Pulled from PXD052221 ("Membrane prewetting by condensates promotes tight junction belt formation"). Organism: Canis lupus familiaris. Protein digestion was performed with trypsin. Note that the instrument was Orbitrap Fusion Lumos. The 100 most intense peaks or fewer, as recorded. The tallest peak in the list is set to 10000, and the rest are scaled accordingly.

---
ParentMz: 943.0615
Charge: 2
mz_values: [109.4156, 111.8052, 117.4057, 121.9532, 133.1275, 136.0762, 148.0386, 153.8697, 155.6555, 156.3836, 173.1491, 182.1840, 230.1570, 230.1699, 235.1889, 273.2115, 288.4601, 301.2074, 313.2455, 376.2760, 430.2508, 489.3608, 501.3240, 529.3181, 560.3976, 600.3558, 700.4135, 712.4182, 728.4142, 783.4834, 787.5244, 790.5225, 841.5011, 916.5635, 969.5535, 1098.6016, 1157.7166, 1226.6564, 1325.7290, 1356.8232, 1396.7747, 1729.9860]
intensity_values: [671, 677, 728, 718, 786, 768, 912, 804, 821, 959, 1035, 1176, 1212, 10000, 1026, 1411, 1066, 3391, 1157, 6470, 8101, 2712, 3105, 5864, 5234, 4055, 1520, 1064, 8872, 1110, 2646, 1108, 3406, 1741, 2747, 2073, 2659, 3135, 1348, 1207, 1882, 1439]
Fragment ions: 230.17 is cleaved tag, 273.21 is a1, 301.21 is b1, 376.28 is y1, 430.25 is b2, 489.36 is y2, 501.32 is a3, 529.32 is b3, 560.40 is y3, 600.36 is b4, 728.41 is b5, 787.52 is y5, 841.50 is b6, 916.56 is y6, 969.55 is b7, 1098.60 is b8, 1157.72 is y8, 1226.66 is b9, 1325.73 is b10, 1396.77 is b11
Candidates:
* [TMT6plex]-AEVAQLQEQVALK[TMT6plex] (confidence 99%)
Modified residues: a TMT 6/10/11-plex tag on the N-terminus and a TMT 6/10/11-plex tag on K13
Calculated monoisotopic mass: 1884.1086 Da
Protein: PPFIA binding protein 2 (PPFIBP2, A0A8C0QL83)
Position in protein: 351-363
Organism: Canis lupus
Observed mass: 1884.108 Da
Order not fixed by the main ion series: none